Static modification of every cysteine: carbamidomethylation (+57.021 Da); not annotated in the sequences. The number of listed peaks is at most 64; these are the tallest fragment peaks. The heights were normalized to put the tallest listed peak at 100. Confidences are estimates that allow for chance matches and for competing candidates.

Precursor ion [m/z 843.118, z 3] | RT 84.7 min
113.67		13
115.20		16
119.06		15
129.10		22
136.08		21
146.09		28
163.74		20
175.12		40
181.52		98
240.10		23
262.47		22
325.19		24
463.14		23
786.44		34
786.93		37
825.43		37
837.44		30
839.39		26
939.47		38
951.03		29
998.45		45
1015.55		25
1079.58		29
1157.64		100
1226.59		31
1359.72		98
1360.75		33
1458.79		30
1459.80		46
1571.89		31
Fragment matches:
175.12	y(1)
1157.64	y(9)
1359.72	y(11)
1458.79	y(12)
1571.89	y(13)
786.44	y(13)²⁺
1079.58	y(18)²⁺
240.10	b(2)-NH3
839.39	b(7)-H2O
837.44	prec-NH3³⁺
786.93	y(13)²⁺ 13C
1459.80	y(12) 13C
Best match: QQIEETQVIVTTPEKWDIITR - high
Modified residues: none | Calculated monoisotopic mass: 2526.3330 Da | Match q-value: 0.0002 | Source protein: Activating signal cointegrator 1 complex subunit 3 family 1 ASCC3L1, putative (TGME49_223390, S8G5E6) | Taxon: Toxoplasma gondii | Precursor neutral mass: 2526.332 Da | Stretches of unproven order: Q1-I3, E4-V8, P13-T20

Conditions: The sample derives from Toxoplasma gondii ME49. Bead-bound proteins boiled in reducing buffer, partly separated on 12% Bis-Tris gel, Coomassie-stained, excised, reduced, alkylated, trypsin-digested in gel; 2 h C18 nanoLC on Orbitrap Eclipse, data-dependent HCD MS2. The sample: strain: ME49; extract: in-gel tryptic digest. Proteolysis: trypsin. Instrument: Orbitrap Eclipse.